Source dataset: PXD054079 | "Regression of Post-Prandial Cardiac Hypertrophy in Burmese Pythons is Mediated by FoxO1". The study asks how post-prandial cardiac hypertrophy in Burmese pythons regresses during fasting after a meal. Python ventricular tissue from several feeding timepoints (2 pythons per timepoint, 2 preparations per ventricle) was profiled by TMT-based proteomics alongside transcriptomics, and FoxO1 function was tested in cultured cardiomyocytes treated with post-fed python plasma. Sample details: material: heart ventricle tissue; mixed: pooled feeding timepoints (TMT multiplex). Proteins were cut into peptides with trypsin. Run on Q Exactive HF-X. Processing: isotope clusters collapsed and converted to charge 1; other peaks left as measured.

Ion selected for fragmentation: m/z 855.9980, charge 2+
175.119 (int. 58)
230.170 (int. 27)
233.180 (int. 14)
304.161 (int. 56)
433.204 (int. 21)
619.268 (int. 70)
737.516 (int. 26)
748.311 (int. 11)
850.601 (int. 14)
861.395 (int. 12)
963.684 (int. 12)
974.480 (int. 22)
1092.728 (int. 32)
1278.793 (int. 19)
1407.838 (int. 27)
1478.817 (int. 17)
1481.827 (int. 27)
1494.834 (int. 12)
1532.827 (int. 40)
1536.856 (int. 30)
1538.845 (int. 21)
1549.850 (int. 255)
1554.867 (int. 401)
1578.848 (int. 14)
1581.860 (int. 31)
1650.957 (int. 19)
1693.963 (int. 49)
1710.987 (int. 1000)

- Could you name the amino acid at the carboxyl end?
  Arginine, i.e. R.

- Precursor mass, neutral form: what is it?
  That works out to 1709.981 Da: (m/z − 1.00728) × 2.

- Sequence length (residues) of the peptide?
  Residue count: 9.

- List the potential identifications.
  (tmtpro)-K(tmtpro)LLEGEEER
Conf.: 99%

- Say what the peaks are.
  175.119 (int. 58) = y1
230.170 (int. 27) = n/a
233.180 (int. 14) = n/a
304.161 (int. 56) = y2
433.204 (int. 21) = y3
619.268 (int. 70) = y5
737.516 (int. 26) = b1
748.311 (int. 11) = y6
850.601 (int. 14) = b2
861.395 (int. 12) = y7
963.684 (int. 12) = b3
974.480 (int. 22) = y8
1092.728 (int. 32) = b4
1278.793 (int. 19) = b6
1407.838 (int. 27) = b7
1478.817 (int. 17) = n/a
1481.827 (int. 27) = n/a
1494.834 (int. 12) = n/a
1532.827 (int. 40) = n/a
1536.856 (int. 30) = n/a
1538.845 (int. 21) = n/a
1549.850 (int. 255) = n/a
1554.867 (int. 401) = n/a
1578.848 (int. 14) = n/a
1581.860 (int. 31) = n/a
1650.957 (int. 19) = n/a
1693.963 (int. 49) = n/a
1710.987 (int. 1000) = precursor

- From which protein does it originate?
  Lamin-B1 (LMNB1, A0A9F5IP76), residues 381 to 389 (other genes whose proteins hold it: 2).

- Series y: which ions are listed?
  y1, y2, y3, y5, y6, y7 and y8.

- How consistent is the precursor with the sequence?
  Theory gives m/z 855.9977; the error is then +0.3 ppm.